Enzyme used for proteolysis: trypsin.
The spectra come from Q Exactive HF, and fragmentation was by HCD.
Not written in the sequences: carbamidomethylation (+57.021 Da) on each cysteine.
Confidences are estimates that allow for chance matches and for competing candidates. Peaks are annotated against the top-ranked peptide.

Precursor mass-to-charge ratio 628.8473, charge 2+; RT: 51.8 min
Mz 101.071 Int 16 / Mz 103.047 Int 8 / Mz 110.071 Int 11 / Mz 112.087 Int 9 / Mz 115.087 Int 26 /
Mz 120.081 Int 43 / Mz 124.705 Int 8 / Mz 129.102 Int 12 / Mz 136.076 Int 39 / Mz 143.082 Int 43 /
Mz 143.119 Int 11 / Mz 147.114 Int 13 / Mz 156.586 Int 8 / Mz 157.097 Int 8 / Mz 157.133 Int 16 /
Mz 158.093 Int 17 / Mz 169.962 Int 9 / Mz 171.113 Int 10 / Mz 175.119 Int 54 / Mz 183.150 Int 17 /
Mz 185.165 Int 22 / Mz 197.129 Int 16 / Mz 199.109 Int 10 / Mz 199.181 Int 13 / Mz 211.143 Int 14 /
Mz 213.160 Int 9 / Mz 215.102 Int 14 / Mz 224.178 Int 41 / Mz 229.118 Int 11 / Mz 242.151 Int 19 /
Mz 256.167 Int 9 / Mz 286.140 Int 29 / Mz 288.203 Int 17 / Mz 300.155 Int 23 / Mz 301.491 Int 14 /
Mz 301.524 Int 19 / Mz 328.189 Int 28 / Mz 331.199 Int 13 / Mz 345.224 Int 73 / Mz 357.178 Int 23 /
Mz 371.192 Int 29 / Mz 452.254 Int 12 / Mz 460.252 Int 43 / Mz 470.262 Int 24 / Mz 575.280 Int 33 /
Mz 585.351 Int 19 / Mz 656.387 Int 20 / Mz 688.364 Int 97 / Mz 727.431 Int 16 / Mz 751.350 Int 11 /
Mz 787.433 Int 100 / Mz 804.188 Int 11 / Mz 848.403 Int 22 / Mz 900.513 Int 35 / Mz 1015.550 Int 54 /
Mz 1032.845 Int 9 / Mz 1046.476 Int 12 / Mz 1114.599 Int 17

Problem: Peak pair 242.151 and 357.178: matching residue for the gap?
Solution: The distance between the peaks is 115.027, which fits the residue mass of aspartate (D), 115.027.

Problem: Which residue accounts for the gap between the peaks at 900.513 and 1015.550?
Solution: Taking the difference yields 115.037, in agreement with aspartate (D), residue mass 115.027.

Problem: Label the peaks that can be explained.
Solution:
mz,ion
175.119,y1 +R
288.203,y2 +L
345.224,y3 +G
460.252,y4 +D
575.280,y5 +D
688.364,y6 +L
787.433,y7 +V
900.513,y8 +L
1015.550,y9 +D
143.082,b2 +AA
242.151,b3 +V
357.178,b4 +D
470.262,b5 +L
158.093,y1-NH3
452.254,b5-H2O
115.087,a2
143.119,int. AV-CO
171.113,int. AV
185.165,int. LV-CO
213.160,int. LV
215.102,int. VD
229.118,int. DL
286.140,int. AVD
328.189,int. VDL
112.087,imm R-NH3

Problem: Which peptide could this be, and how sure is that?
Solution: AAVDLVLDDGLR
Estimated probability: 0.99
Other contenders: none in contention
Further peaks fit a co-eluting peptide: RAPLFAALDDEQAAELR (3+), giving b5 585.351, b6 656.387, b7 727.431, y9 1046.476